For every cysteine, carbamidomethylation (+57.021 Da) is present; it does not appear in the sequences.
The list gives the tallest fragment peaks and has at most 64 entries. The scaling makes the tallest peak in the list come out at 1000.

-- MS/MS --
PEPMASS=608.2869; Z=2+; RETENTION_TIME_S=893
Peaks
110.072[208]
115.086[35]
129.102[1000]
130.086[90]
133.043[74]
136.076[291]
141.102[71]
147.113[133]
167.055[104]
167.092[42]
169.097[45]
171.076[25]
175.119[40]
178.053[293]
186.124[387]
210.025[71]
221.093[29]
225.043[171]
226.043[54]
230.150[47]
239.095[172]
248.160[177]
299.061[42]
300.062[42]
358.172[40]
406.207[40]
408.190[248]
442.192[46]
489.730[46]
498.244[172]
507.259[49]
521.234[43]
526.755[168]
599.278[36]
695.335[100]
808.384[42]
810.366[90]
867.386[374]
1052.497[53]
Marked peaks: {"147.113": "y1", "248.160": "y2", "408.190": "y3", "507.259": "y4", "695.335": "y6", "810.366": "y7", "867.386": "y8", "498.244": "y9²⁺", "1052.497": "y10", "526.755": "y10²⁺", "221.093": "b2", "406.207": "b4", "521.234": "b5", "808.384": "b8", "129.102": "y1-H2O", "130.086": "y1-NH3", "230.150": "y2-H2O", "489.730": "y9-NH3²⁺", "599.278": "p-H2O²⁺", "186.124": "internal GK", "358.172": "internal GKGD", "133.043": "C(cam) immonium", "136.076": "Y immonium"}
Putative IDs:
1. YGKGDSTVCTK - 0.99
Mods: only the fixed ones
Elemental formula: C50H82N14O19S
Monoisotopic mass: 1214.5601 Da
Mass error: -0.7 ppm
Share of listed intensity explained: 72%
Bond coverage: 9 of 10

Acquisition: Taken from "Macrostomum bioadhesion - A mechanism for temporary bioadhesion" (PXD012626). Derived from Macrostomum lignano. Peptides were generated by digestion with trypsin. Recorded with HCD fragmentation (instrument: Q Exactive).